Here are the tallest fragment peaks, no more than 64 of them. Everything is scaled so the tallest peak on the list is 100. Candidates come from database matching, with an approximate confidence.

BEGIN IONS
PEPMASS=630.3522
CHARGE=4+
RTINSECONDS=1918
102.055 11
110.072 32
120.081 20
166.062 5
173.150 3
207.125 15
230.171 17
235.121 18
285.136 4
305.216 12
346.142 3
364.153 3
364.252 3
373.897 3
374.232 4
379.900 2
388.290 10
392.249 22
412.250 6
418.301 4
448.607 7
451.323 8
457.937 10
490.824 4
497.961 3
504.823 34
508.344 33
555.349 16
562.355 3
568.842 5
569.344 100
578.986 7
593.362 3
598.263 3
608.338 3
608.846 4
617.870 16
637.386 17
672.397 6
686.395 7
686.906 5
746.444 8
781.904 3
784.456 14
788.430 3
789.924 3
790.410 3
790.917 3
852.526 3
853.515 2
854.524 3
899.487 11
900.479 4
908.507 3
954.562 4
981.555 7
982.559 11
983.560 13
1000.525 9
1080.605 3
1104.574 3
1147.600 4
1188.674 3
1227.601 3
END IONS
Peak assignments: y(1) (451.323); y(2) (508.344); y(3) (637.386); y(4) (784.456); y(5) (899.487); y(6) (1000.525); y(7) (1147.600); b(1) (392.249); b(4)^2 (504.823); b(5)^2 (569.344); b(6)^2 (617.870); b(7)^2 (686.395); b(7)^3 (457.937); b(10)^3 (578.986); a(1) (364.252); int(PH-CO) (207.125); int(PH) (235.121); int(HF) (285.136); int(FTD-H2O) (346.142); int(FTD) (364.153); int(K(tmtpro)E) (562.355); int(PHFTD) (598.263); int(PSK(tmtpro)E) (746.444); imm. E (102.055); imm. H (110.072); imm. F (120.081); whole tag (305.216)
Best match: (tmtpro)-SPSK(tmtpro)EPHFTDFEGK(tmtpro) - near certain
Modified residues: a TMTpro tag on the N-terminus, a TMTpro tag on K4 and a TMTpro tag on K14 | Precursor mass error: +4.4 ppm | Intensity explained: 70% | Taxon: Mus musculus | Observed mass: 2517.380 Da

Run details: The sample comes from Mus musculus. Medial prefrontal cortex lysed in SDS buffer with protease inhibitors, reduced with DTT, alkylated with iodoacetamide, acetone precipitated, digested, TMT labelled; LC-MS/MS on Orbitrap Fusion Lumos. Sample conditions: material: medial prefrontal cortex. Proteins were digested with trypsin. The data come from Orbitrap Fusion Lumos.